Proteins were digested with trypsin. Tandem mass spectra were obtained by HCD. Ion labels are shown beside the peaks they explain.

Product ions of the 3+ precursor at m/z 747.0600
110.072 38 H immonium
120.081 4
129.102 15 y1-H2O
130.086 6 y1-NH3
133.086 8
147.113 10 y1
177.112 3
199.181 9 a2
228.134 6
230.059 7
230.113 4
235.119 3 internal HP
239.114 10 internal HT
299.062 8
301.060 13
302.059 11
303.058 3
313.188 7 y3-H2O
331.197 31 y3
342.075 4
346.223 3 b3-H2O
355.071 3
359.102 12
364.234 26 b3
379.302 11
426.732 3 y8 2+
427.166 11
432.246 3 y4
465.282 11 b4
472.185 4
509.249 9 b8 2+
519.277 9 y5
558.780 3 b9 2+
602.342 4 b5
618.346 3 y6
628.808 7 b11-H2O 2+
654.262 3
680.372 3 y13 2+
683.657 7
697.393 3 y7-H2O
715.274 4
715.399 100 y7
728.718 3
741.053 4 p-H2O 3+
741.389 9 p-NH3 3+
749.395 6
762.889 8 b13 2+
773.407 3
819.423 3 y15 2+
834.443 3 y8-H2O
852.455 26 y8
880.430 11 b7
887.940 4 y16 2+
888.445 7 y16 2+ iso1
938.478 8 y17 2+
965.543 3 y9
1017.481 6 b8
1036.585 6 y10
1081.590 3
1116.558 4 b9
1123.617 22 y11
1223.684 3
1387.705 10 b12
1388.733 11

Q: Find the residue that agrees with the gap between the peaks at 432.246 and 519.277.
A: A gap of 87.031 fits serine (S), residue mass 87.032.

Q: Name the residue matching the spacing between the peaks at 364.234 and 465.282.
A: With a residue mass of 101.048, threonine (T) matches the gap of 101.048.

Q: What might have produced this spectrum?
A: LLHTHYDHVSALHPVSTPSK
How sure: firm, 99%
Other contenders: none